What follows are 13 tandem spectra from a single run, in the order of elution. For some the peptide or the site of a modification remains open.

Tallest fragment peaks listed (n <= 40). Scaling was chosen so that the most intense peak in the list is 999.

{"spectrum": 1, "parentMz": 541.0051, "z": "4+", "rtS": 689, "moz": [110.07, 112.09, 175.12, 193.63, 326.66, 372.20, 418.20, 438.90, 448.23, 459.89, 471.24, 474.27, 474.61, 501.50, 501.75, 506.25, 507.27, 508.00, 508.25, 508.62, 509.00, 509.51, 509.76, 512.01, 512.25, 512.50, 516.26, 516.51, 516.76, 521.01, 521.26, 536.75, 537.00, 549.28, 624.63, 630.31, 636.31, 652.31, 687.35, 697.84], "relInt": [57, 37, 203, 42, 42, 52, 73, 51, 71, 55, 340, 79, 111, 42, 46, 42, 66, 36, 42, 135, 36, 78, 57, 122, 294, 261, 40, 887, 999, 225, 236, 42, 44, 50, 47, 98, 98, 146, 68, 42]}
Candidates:
1. (+229.16)-SPASDRDRVES(+79.97)PHQDR [50%]
2. (+229.16)-S(+79.97)PASDRDRVESPHQDR [35%]
Positional isomers that this scan does not fully resolve.
Observed mass: 2159.991 Da
Identified fragments, taking the likeliest candidate: 516.76 = p-H3PO4++++ 13C, 516.51 = p-H3PO4++++, 175.12 = y1, 652.31 = y5, 418.20 = y3, 448.23 = b10+++, 687.35 = b5, 110.07 = imm H, 372.20 = b8+++, 549.28 = b8-NH3++, 537.00 = p-NH3++++ 13C, 326.66 = y5++, 536.75 = p-NH3++++, 112.09 = imm R-NH3

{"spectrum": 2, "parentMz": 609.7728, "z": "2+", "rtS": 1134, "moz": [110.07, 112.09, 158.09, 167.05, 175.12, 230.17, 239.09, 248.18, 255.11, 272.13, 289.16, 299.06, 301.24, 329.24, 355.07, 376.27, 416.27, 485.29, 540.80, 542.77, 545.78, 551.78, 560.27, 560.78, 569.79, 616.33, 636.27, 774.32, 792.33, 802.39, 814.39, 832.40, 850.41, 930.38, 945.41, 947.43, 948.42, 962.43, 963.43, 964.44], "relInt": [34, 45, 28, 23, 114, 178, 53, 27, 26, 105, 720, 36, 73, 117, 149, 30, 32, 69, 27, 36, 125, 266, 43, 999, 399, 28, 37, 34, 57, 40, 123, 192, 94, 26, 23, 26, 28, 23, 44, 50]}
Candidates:
1. (+229.16)-VSS(+79.97)MTDNR [95%]
PTMs: a TMT 6/10/11-plex tag on the N-terminus and phosphorylation on S3
Chemical formula: C42[13C]4H81N13[15N]O20PS
Bond coverage: 5 of 7
Observed mass: 1217.531 Da
Identified fragments: 560.78 = p-H3PO4++, 289.16 = y2, 832.40 = b6-H3PO4, 230.17 = cleaved tag, 329.24 = b1, 175.12 = y1, 272.13 = y2-NH3, 301.24 = a1, 485.29 = b3-H3PO4, 792.33 = y7-H3PO4, 112.09 = imm R-NH3, 636.27 = y5, 416.27 = b2, 616.33 = b4-H3PO4, 158.09 = y1-NH3, 930.38 = b6

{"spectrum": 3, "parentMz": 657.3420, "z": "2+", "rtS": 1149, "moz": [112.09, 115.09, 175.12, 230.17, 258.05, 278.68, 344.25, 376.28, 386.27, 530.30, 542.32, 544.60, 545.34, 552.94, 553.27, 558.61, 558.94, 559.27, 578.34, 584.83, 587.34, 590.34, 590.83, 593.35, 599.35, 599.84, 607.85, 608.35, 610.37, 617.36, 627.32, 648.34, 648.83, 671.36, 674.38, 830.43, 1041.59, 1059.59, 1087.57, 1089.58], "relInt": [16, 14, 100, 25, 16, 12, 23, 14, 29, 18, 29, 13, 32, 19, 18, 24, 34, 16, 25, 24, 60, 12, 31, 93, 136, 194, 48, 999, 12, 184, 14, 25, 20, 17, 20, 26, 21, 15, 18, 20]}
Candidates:
1. (+229.16)-RS(+79.97)SEGSLLR [75%]
2. (+229.16)-RSS(+79.97)EGSLLR [20%]
Positional isomers that this scan does not fully resolve.
Observed mass: 1312.669 Da
Identified fragments, taking the likeliest candidate: 608.35 = p-H3PO4++, 175.12 = y1, 545.34 = y5, 542.32 = b3-H3PO4, 386.27 = b1, 830.43 = y8-H3PO4, 648.34 = p-H2O++, 230.17 = cleaved tag, 1041.59 = b8-H3PO4, 674.38 = y6, 648.83 = p-NH3++, 553.27 = b2, 671.36 = b4-H3PO4, 112.09 = imm R-NH3

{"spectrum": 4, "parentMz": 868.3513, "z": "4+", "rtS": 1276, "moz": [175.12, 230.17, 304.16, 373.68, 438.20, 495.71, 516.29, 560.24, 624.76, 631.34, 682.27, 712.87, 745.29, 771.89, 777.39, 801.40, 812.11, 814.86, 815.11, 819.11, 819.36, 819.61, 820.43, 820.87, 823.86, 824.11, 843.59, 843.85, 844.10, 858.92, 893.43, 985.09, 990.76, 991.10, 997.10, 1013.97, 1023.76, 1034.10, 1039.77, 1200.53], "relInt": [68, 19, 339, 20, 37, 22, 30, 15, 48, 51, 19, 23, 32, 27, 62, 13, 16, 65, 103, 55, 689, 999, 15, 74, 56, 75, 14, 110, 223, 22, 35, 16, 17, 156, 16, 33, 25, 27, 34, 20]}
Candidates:
1. (+229.16)-GEK(+229.16)EETEYEYS(+79.97)GS(+79.97)DEEDENRGDER [95%]
PTMs: a TMT 6/10/11-plex tag on the N-terminus, a TMT 6/10/11-plex tag on K3, phosphorylation on S11 and phosphorylation on S13
Chemical formula: C129[13C]8H208N34[15N]2O65P2
Bond coverage: 13 of 23
Observed mass: 3469.376 Da
Identified fragments: 304.16 = y2, 844.10 = p-H3PO4++++ 13C, 843.85 = p-H3PO4++++, 175.12 = y1, 777.39 = b9++, 631.34 = b7++, 624.76 = y10++, 438.20 = y7++, 893.43 = b11-H3PO4++, 745.29 = y13-H3PO4++, 516.29 = b5++, 712.87 = b8++, 495.71 = y8++, 858.92 = b10++, 373.68 = y6++, 230.17 = cleaved tag, 682.27 = y11++, 560.24 = y9++

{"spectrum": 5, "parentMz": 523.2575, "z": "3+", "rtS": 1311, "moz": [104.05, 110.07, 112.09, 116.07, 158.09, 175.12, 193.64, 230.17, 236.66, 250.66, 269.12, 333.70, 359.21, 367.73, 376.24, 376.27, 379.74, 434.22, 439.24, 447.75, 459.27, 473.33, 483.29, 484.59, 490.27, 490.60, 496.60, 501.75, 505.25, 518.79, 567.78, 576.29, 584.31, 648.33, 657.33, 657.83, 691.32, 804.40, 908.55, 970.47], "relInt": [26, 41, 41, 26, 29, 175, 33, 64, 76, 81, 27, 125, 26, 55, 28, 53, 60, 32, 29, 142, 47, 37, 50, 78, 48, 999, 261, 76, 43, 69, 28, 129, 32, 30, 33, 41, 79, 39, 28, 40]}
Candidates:
1. (+229.16)-RNPS(+79.97)LDAAMQR [99%]
PTMs: a TMT 6/10/11-plex tag on the N-terminus and phosphorylation on S4
Chemical formula: C58[13C]4H108N20[15N]O22PS
Bond coverage: 8 of 10
Observed mass: 1566.751 Da
Identified fragments: 490.60 = p-H3PO4+++, 175.12 = y1, 447.75 = b6-H3PO4++, 576.29 = y5, 333.70 = b4-H3PO4++, 250.66 = b2++, 691.32 = y6, 518.79 = b8-H3PO4++, 230.17 = cleaved tag, 483.29 = b2-NH3, 505.25 = y4, 112.09 = imm R-NH3, 970.47 = y9-H3PO4, 804.40 = y7, 193.64 = b1++, 434.22 = y3, 584.31 = b9-H3PO4++, 648.33 = b10-H3PO4++, 158.09 = y1-NH3, 567.78 = b8++, 104.05 = imm M

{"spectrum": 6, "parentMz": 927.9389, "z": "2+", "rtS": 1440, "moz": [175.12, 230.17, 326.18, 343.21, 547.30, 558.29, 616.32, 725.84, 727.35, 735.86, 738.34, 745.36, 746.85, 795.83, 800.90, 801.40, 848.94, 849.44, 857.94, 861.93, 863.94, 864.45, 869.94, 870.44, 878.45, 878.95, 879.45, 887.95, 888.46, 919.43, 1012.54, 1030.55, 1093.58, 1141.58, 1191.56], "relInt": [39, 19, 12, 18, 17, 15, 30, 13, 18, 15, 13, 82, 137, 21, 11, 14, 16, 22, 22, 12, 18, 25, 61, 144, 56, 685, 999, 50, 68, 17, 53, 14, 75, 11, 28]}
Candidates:
1. (+229.16)-S(+79.97)VGSRAQDEWSPAR [50%]
2. (+229.16)-SVGS(+79.97)RAQDEWSPAR [40%]
Positional isomers that this scan does not fully resolve.
Observed mass: 1853.863 Da
Identified fragments, taking the likeliest candidate: 879.45 = p-H3PO4++ 13C, 878.95 = p-H3PO4++, 745.36 = y6, 1012.54 = b8-H3PO4, 175.12 = y1, 616.32 = y5, 230.17 = cleaved tag, 343.21 = y3, 727.35 = y6-H2O, 919.43 = p-NH3++, 326.18 = y3-NH3, 1141.58 = b9-H3PO4

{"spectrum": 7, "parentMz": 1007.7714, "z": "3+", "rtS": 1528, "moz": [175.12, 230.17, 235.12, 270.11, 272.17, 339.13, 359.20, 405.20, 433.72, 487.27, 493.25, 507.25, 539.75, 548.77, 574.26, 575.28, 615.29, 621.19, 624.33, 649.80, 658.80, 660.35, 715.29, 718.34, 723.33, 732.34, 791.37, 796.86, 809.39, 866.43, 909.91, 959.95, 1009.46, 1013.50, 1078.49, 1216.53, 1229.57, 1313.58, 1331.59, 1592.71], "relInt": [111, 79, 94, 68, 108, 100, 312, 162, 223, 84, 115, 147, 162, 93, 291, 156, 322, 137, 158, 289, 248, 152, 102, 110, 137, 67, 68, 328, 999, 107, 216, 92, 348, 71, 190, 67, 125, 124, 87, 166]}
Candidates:
1. (+229.16)-EQHGGQFTDSFEPSS(+79.97)PGDPHTDSPR [98%]
PTMs: a TMT 6/10/11-plex tag on the N-terminus and phosphorylation on S15
Chemical formula: C122[13C]4H183N35[15N]O49P
Bond coverage: 14 of 24
Observed mass: 3020.292 Da
Identified fragments: 809.39 = y7, 796.86 = b12++, 615.29 = b9++, 359.20 = y3, 574.26 = y11-H3PO4++, 649.80 = b10-H2O++, 658.80 = b10++, 433.72 = b6++, 1078.49 = y10, 1592.71 = b12, 405.20 = y7++, 539.75 = y10++, 624.33 = b3, 575.28 = y5, 507.25 = b7++, 723.33 = b11-H2O++, 621.19 = int. PSS(+79.97)PGD, 1229.57 = b9, 175.12 = y1, 272.17 = y2, 866.43 = b6, 715.29 = y13++, 235.12 = int. PH, 548.77 = b8-H2O++, 1331.59 = y13-H3PO4, 487.27 = b2, 230.17 = cleaved tag, 1013.50 = b7, 791.37 = y7-H2O, 270.11 = int. PGD, 732.34 = b11++

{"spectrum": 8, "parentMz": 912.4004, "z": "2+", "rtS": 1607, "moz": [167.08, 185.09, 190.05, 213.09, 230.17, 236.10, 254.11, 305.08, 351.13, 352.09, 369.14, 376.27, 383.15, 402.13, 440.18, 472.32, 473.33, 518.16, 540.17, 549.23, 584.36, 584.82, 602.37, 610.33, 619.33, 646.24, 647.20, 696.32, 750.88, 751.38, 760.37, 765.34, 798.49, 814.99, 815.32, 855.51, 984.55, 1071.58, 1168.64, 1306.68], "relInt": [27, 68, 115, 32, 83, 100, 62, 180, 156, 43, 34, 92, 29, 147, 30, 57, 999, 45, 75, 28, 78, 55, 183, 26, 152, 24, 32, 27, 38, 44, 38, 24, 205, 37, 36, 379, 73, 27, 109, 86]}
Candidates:
1. (+42.01)-M(+15.99)DPSS(+79.97)PSEGPVEPK(+229.16) [90%]
2. (+42.01)-M(+15.99)DPS(+79.97)SPSEGPVEPK(+229.16) [5%]
Positional isomers that this scan does not fully resolve.
PTMs: acetylation on the N-terminus, oxidation on M1, phosphorylation on S5 and a TMT 6/10/11-plex tag on K14
Chemical formula: C71[13C]4H120N16[15N]O31PS
Bond coverage: 11 of 13
Observed mass: 1822.786 Da
Identified fragments, taking the likeliest candidate: 473.33 = y2, 855.51 = y6, 798.49 = y5, 602.37 = y3, 305.08 = b2, 619.33 = y10-H3PO4++, 402.13 = b3, 190.05 = b1, 1168.64 = y9, 376.27 = y1, 230.17 = cleaved tag, 584.36 = y3-H2O, 984.55 = y7, 185.09 = int. PS, 584.82 = y9++, 352.09 = int. PSS(+79.97), 760.37 = y12++, 213.09 = int. DP, 1071.58 = y8, 167.08 = int. PS-H2O

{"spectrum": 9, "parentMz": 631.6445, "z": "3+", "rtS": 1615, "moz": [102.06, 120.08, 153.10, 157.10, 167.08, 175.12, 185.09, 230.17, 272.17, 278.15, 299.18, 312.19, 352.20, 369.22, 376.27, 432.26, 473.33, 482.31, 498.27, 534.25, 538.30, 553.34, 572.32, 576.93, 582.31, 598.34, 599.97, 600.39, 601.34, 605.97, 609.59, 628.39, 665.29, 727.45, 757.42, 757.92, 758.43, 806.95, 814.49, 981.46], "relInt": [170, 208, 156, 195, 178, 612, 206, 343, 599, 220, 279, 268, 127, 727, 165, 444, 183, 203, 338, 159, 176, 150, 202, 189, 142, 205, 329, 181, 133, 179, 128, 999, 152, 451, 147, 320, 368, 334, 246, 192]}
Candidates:
1. (+229.16)-TTPVVSPSETS(+79.97)PEPR [75%]
2. (+229.16)-TTPVVSPS(+79.97)ETSPEPR [10%]
3. (+229.16)-TTPVVSPSET(+79.97)SPEPR [10%]
Positional isomers that this scan does not fully resolve.
Observed mass: 1891.912 Da
Identified fragments, taking the likeliest candidate: 628.39 = b4, 175.12 = y1, 272.17 = y2, 727.45 = b5, 432.26 = b2, 230.17 = cleaved tag, 498.27 = y4, 814.49 = b6, 981.46 = y9-H3PO4, 600.39 = a4, 102.06 = imm E

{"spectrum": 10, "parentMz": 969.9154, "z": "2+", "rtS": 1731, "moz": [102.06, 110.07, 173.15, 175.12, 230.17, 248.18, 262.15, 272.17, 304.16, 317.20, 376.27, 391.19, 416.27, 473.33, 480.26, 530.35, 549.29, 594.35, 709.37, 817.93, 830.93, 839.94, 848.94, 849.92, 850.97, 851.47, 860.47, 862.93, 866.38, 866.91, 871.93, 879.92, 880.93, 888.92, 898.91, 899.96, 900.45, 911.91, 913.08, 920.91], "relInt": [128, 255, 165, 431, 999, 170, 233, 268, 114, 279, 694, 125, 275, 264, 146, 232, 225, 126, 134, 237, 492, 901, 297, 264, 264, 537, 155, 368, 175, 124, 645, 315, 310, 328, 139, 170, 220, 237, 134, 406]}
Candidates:
1. (+229.16)-SYS(+79.97)STS(+79.97)IDDAM(+15.99)K(+229.16) [40%]
2. (+229.16)-SYS(+79.97)S(+79.97)TSIDDAM(+15.99)K(+229.16) [35%]
3. (+229.16)-SYS(+79.97)ST(+79.97)SIDDAM(+15.99)K(+229.16) [15%]
4. (+229.16)-SYSS(+79.97)TS(+79.97)IDDAM(+15.99)K(+229.16) [5%]
Positional isomers that this scan does not fully resolve.
Observed mass: 1937.816 Da
Identified fragments, taking the likeliest candidate: 230.17 = cleaved tag, 376.27 = y1, 317.20 = b1, 530.35 = y3-CH4SO, 549.29 = b3-H3PO4, 480.26 = b2, 709.37 = y4, 594.35 = y3

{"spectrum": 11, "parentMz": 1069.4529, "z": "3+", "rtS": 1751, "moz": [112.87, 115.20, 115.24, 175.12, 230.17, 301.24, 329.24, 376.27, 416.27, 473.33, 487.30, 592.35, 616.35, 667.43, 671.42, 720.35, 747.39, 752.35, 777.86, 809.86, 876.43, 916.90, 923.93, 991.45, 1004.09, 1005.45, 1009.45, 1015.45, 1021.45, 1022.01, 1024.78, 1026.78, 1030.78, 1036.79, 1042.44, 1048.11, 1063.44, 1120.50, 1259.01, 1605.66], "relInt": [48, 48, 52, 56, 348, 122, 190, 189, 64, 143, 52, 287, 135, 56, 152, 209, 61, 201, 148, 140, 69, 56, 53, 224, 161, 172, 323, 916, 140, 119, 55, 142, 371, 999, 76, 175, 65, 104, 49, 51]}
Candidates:
1. (+229.16)-VSAEMEDESS(+79.97)VDDSYRENM(+15.99)DSEK(+229.16) [60%]
2. (+229.16)-VSAEMEDES(+79.97)SVDDSYRENM(+15.99)DSEK(+229.16) [40%]
Positional isomers that this scan does not fully resolve.
Observed mass: 3205.337 Da
Identified fragments, taking the likeliest candidate: 1036.79 = p-H3PO4+++, 230.17 = cleaved tag, 592.35 = y3, 991.45 = b7, 720.35 = y10-CH4SO++, 752.35 = y10++, 329.24 = b1, 376.27 = y1, 1048.11 = p-CH4SO+++, 777.86 = y11-CH4SO++, 809.86 = y11++, 616.35 = b4, 301.24 = a1, 1120.50 = b8, 876.43 = b6, 1063.44 = p-H2O+++, 416.27 = b2, 747.39 = b5, 916.90 = y13++, 487.30 = b3, 1605.66 = b13-H3PO4, 1259.01 = b20-H3PO4++

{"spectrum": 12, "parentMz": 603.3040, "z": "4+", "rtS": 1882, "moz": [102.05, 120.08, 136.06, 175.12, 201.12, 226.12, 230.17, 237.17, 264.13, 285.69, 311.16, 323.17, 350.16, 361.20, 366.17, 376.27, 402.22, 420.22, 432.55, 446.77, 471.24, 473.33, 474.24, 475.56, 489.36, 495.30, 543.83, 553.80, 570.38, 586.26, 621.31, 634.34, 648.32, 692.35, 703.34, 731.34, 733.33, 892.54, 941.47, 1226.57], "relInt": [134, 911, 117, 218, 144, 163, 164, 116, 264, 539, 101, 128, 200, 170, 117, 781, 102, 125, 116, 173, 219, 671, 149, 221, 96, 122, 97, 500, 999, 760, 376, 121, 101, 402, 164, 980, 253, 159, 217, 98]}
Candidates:
1. (+229.16)-EDQEPLSES(+79.97)PPPPQPPK(+229.16) [85%]
2. (+229.16)-EDQEPLS(+79.97)ESPPPPQPPK(+229.16) [15%]
Positional isomers that this scan does not fully resolve.
PTMs: a TMT 6/10/11-plex tag on the N-terminus, phosphorylation on S9 and a TMT 6/10/11-plex tag on K17
Chemical formula: C98[13C]8H167N22[15N]2O37P
Bond coverage: 9 of 16
Observed mass: 2409.187 Da
Identified fragments, taking the likeliest candidate: 570.38 = y3, 731.34 = b4, 376.27 = y1, 473.33 = y2, 285.69 = y3++, 941.47 = b6, 446.77 = y6++, 230.17 = cleaved tag, 703.34 = a4, 226.12 = int. PQ, 892.54 = y6, 474.24 = b2, 201.12 = int. LS, 102.05 = imm E, 323.17 = int. PPQ, 420.22 = int. PPPQ, 495.30 = y7++, 237.17 = y2++, 1226.57 = b9-H3PO4, 543.83 = y8++

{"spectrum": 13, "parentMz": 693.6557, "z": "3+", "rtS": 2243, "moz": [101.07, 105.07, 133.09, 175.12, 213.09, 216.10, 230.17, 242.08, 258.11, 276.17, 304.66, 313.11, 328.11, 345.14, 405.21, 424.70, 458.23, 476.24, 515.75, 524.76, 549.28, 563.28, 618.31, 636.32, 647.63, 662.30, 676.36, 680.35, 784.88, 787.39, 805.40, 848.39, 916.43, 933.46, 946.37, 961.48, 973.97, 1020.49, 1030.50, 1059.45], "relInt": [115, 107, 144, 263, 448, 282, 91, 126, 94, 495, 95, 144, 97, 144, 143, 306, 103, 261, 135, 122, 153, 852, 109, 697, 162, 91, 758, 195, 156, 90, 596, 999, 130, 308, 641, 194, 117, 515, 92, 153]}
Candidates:
1. (+229.16)-SYS(+79.97)SPDISQELSAETR [40%]
2. (+229.16)-SYSS(+79.97)PDISQELSAETR [35%]
3. (+229.16)-S(+79.97)YSSPDISQELSAETR [25%]
Positional isomers that this scan does not fully resolve.
Observed mass: 2077.945 Da
Identified fragments, taking the likeliest candidate: 848.39 = b6-H3PO4, 563.28 = y5, 676.36 = y6, 636.32 = b4-H3PO4, 946.37 = b6, 805.40 = y7, 1020.49 = y9, 276.17 = y2, 213.09 = int. PD, 933.46 = y8, 216.10 = int. SQ, 175.12 = y1, 476.24 = y4, 961.48 = b7-H3PO4, 549.28 = b3-H3PO4, 1059.45 = b7, 345.14 = int. SQE, 405.21 = y3, 916.43 = y8-NH3, 101.07 = imm Q, 458.23 = y8-H2O++, 258.11 = int. QE, 230.17 = cleaved tag, 787.39 = y7-H2O

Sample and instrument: The material is from Danio rerio. The study asks how loss of the fatty acid elongase elovl6 rewires lipid and glucose metabolism in zebrafish liver. Livers of wild-type and elovl6 knockout fish (three fish pooled per sample, three samples per genotype) were analysed by transcriptomics, TMT proteomics and TMT phosphoproteomics. These runs are high-pH fractions of one TMT-labelled, phosphopeptide-enriched pool holding both genotypes. The sample: material: liver; extract: IMAC phosphopeptide enrichment; tmt mix: wild type and elovl6 knockout livers. Digestion of the proteins employed trypsin. The instrument in this experiment was Q Exactive Plus; ions were fragmented by HCD.